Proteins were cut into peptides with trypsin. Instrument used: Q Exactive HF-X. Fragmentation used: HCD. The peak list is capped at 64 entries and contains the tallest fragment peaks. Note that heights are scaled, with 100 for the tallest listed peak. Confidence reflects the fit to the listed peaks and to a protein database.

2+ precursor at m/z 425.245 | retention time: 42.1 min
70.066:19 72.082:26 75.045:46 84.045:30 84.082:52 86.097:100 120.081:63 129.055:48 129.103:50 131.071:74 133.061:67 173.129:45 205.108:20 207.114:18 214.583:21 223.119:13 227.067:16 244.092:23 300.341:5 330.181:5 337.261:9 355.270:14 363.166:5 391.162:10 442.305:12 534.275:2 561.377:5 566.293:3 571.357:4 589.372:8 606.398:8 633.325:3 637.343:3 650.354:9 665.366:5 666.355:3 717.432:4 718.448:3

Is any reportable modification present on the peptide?
No, nothing to report.

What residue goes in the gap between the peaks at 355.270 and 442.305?
A residue mass of 87.032, that of serine (S), matches the observed gap of 87.035.

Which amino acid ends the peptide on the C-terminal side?
It is asparagine (N).

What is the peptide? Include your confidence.
#1 KLLSFQN | 95%

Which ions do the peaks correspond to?
y1 +N = 133.061, b3 +KLL = 355.270, b4 +S = 442.305, b5 +F = 589.372, b6 +Q = 717.432, y2-NH3 = 244.092, y3-NH3 = 391.162, b3-H2O = 337.261, b5-H2O = 571.357, a5 = 561.377, SFQ internal = 363.166, imm Q-NH3 = 84.045, imm K-NH3 = 84.082, imm L/I = 86.097, imm F = 120.081

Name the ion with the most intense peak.
Ion: imm L/I. m/z: 86.097. Corresponds to the immonium ion of leucine or isoleucine.

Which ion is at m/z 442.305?
Ion b4 is the peak at m/z 442.305: the first 4 residues (KLLS), charge 1+.

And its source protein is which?
Uncharacterized protein (PF3D7_0304800, O97234), residues 674 to 680; it is shared, with other genes numbering 1.

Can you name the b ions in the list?
b3, b4, b5 and b6.